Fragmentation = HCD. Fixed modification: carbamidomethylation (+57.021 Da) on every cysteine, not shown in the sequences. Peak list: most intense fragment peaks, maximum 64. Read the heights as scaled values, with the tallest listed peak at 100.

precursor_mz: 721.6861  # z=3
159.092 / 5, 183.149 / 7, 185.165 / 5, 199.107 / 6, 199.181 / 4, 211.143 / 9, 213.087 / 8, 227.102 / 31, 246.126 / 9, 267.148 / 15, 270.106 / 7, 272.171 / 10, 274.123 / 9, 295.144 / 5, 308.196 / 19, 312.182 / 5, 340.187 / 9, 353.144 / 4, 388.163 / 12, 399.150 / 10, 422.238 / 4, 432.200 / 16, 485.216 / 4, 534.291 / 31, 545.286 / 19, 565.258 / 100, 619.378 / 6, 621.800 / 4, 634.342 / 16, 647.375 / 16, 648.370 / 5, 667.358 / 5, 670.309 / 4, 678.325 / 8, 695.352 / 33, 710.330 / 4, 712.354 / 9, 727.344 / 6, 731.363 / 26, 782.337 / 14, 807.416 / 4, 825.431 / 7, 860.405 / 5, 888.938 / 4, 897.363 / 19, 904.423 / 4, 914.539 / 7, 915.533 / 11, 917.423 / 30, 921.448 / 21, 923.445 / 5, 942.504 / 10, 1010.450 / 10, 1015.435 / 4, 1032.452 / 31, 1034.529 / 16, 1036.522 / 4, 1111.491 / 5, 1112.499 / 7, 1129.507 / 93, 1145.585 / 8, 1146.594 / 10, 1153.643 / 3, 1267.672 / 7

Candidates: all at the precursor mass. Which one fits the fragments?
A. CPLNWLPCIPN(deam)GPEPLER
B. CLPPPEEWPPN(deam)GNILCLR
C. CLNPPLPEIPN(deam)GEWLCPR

CLNPPLPEIPN(deam)GEWLCPR, choice C.

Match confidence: firm
Ion assignments: {"159.09": "imm(W)", "183.15": "int. PL-CO", "199.11": "int. PE-CO", "211.14": "int. PL", "213.09": "int. PN(deam)", "227.10": "int. PE", "246.13": "a2", "270.11": "int. PN(deam)G", "272.17": "y2", "274.12": "b2", "308.20": "int. PPL", "340.19": "int. LPE", "388.16": "b3", "399.15": "int. PN(deam)GE", "422.24": "int. LNPP", "432.20": "y3", "485.22": "b4", "534.29": "int. PPLPE", "545.29": "y4", "565.26": "y9++", "621.80": "y10++", "647.38": "int. PPLPEI", "667.36": "a6", "678.33": "b6-NH3", "695.35": "b6", "731.36": "y5", "860.41": "y6", "904.42": "b8-NH3", "917.42": "y7", "921.45": "b8", "1015.44": "y8-NH3", "1032.45": "y8", "1034.53": "b9", "1111.49": "y9-H2O", "1112.50": "y9-H2O iso1", "1129.51": "y9"}